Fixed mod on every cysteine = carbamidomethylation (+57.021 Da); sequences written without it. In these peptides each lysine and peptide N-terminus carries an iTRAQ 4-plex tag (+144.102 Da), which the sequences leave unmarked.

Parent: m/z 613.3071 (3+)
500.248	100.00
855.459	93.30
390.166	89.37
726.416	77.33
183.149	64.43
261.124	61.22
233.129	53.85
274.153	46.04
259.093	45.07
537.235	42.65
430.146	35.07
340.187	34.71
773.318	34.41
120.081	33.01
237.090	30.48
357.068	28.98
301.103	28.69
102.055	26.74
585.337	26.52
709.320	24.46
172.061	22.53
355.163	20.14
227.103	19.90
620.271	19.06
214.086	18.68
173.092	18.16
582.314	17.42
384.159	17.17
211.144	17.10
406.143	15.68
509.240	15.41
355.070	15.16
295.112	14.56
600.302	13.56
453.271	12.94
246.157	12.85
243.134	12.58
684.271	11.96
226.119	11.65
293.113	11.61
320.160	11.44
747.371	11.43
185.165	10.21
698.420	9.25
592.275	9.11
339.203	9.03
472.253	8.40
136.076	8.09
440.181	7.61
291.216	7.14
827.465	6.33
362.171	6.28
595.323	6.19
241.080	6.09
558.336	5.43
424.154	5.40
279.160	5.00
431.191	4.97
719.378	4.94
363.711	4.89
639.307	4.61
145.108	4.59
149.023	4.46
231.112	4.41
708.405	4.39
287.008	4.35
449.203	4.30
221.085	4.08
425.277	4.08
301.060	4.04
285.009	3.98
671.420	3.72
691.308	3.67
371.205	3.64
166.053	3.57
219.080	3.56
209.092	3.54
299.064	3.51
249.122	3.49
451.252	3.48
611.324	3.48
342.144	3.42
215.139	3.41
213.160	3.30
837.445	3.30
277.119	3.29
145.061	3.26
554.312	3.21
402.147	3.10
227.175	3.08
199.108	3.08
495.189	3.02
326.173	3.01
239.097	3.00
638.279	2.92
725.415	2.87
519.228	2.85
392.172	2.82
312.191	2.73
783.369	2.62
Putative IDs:
1. EPELLEPIPYEFM(+15.99)A, 99%
Mods: oxidation on M13 | Calculated mass: 1836.8977 Da | Error: +0.9 ppm | Explained intensity: 54% | Backbone bonds with an ion: 8 of 13 | Taxon: Homo sapiens | Neutral mass: 1836.899 Da | Order not fixed by the main ion series: P7-I8, P9-E11, M13-A14
Interpreted peaks: [(237.090, "y(2) +M(+15.99)A"), (384.159, "y(3) +F"), (773.318, "y(6) +PYE"), (274.153, "b(1) +E"), (371.205, "b(2) +P"), (500.248, "b(3) +E"), (726.416, "b(5) +LL"), (855.459, "b(6) +E"), (173.092, "y(2)-CH4SO"), (219.080, "y(2)-H2O"), (320.160, "y(3)-CH4SO"), (449.203, "y(4)-CH4SO"), (495.189, "y(4)-H2O"), (709.320, "y(6)-CH4SO"), (595.323, "b(4)-H2O"), (708.405, "b(5)-H2O"), (837.445, "b(6)-H2O"), (246.157, "a(1)"), (472.253, "a(3)"), (698.420, "a(5)"), (827.465, "a(6)"), (340.187, "PEL internal"), (390.166, "PYE internal"), (406.143, "EFM(+15.99)-H2O internal"), (424.154, "EFM(+15.99) internal"), (440.181, "YEF internal"), (453.271, "PELL internal"), (537.235, "PYEF internal"), (582.314, "PELLE internal"), (600.302, "PIPYE internal"), (684.271, "PYEFM(+15.99) internal"), (747.371, "PIPYEF internal"), (102.055, "E immonium"), (120.081, "F immonium"), (136.076, "Y immonium"), (145.108, "tag ion")]

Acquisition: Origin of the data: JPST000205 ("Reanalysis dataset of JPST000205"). This one is from Homo sapiens. Experimental condition: strain: HCT116; material: cells; health: colorectal cancer; itraq mix: metastatic clone (116, 117) vs non-metastatic parent clone (114, 115). Peptides were produced with trypsin as the protease. For these measurements the instrument was LTQ Orbitrap Velos.